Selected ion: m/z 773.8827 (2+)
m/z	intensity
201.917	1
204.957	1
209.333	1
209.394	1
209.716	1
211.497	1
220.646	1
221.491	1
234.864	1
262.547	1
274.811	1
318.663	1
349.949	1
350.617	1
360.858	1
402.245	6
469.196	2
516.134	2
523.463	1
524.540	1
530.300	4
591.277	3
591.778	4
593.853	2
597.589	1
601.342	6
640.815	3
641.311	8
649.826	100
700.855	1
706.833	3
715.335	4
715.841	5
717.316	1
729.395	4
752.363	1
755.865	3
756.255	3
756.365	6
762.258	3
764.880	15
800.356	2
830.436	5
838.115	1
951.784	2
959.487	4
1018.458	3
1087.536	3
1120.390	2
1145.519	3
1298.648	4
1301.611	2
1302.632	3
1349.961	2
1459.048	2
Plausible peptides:
- FTPNQETQAQRQV 0.99
Molecular formula: C65H103N21O23; Calculated mass: 1545.7536 Da; Matched intensity: 74%; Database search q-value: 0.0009; Precursor neutral mass: 1545.751 Da
Interpreted peaks:
402.245  y3 +RQV
530.300  y4 +Q
601.342  y5 +A
729.395  y6 +Q
830.436  y7 +T
959.487  y8 +E
1087.536  y9 +Q
1298.648  y11 +PN
649.826  y11++
717.316  b6
1145.519  b10
1301.611  b11 +R
715.335  b12++ +Q
640.815  y11-H2O++
641.311  y11-NH3++
800.356  b7-H2O
706.833  b12-NH3++
764.880  precursor-H2O++
715.841  b12++ iso1

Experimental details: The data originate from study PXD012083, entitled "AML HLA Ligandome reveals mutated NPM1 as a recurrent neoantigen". Derived from Homo sapiens. Cell lysis, HLA class I capture with W6/32 or HLA-DR capture with L243 on Protein A Sepharose, acetic acid elution, MWCO filtration, C18 StageTip desalting; nanoLC-MS/MS on in-house C18 columns, Orbitrap Elite (patients) or Fusion Lumos (cell lines). Recorded for this sample: material: peripheral blood mononuclear cells; clinical group: acute myeloid leukemia; extract: HLA-bound peptides (immunoprecipitation). Protease: none. The fragmentation method was CID.